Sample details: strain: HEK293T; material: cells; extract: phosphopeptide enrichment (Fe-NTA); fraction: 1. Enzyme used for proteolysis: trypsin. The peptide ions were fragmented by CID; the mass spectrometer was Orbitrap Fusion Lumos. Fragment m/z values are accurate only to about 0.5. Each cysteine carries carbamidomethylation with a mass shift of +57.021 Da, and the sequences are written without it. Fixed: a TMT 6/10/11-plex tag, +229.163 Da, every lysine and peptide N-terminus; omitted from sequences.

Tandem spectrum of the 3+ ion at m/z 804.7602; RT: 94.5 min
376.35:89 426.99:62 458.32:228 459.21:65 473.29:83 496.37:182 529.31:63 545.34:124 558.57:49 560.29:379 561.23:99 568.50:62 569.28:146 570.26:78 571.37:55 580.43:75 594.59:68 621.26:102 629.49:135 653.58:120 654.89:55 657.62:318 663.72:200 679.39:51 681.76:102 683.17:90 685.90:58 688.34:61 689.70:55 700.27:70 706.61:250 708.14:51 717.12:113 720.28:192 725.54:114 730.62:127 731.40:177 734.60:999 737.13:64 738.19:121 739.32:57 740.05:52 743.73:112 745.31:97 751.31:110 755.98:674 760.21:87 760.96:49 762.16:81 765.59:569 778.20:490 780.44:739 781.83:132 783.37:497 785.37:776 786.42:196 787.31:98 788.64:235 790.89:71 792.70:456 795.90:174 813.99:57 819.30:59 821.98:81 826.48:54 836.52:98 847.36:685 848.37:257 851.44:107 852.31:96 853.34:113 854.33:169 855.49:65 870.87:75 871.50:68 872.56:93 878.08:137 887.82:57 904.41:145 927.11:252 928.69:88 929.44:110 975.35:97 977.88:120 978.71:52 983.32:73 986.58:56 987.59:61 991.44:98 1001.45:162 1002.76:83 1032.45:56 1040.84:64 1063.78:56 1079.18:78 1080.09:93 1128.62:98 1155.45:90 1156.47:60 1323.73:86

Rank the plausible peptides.
IDYLLPGPGPAHS[Phospho]PQPSK
Assignment confidence: 0.99

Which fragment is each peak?
y1 376.35, b2 458.32, b2 isotope 459.21, y7-H3PO4++ 496.37, y7++ 545.34, y3 560.29, y3 isotope 561.23, b9-H2O++ 569.28, y9-H3PO4++ 580.43, b3 621.26, y9++ 629.49, y10++ or y11-H3PO4++ 657.62, y12-H3PO4++ 685.90, y4 688.34, y11++ 706.61, b13-H3PO4++ 765.59, y13++ 783.37, y5 785.37, y5 isotope 786.42, y14-H3PO4++ 790.89, b14-H3PO4++ 813.99, b5 847.36, b5 isotope 848.37, b15-H3PO4++ 878.08, b15++ 927.11, b16++ 975.35, y16++ 977.88, y17-H3PO4++ 986.58, y7-H3PO4 991.44, b7 1001.45, b9 1155.45, b9 isotope 1156.47, b11 1323.73

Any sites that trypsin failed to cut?
No missed cleavages.